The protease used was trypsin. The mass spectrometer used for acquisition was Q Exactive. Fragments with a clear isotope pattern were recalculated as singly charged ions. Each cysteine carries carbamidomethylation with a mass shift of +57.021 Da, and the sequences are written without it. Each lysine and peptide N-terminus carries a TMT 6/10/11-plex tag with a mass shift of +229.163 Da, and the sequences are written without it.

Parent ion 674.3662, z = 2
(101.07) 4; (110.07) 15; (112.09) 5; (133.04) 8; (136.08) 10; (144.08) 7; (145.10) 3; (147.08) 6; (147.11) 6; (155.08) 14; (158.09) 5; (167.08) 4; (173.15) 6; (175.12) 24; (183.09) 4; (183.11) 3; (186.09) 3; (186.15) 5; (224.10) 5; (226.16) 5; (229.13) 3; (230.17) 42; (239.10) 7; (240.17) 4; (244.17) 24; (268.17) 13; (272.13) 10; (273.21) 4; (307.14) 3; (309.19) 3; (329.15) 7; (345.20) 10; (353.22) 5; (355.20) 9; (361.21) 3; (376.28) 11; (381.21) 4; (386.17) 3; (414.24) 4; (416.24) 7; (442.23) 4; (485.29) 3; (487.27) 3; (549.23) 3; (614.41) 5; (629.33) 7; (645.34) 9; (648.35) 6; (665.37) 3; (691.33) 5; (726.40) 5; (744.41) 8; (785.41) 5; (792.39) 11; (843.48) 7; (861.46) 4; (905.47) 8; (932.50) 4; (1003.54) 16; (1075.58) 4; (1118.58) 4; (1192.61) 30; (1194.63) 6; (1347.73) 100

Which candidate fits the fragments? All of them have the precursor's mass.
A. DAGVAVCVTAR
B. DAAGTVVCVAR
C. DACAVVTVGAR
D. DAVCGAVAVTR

B - DAAGTVVCVAR. Matched ions (b and y): 5 for A, 10 for B, 5 for C and 5 for D.

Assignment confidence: very strong, 99%
Fragment assignments:
y1 175.12
y8 861.46
y9 932.50
y10 1003.54
b1 345.20
b2 416.24
b3 487.27
b5 645.34
b6 744.41
b7 843.48
y1-NH3 158.09
y2-NH3 229.13
b6-H2O 726.40
prec-H2O++ 665.37
prec 1347.73
R-NH3 immonium 112.09
C(cam) immonium 133.04
tag ion 230.17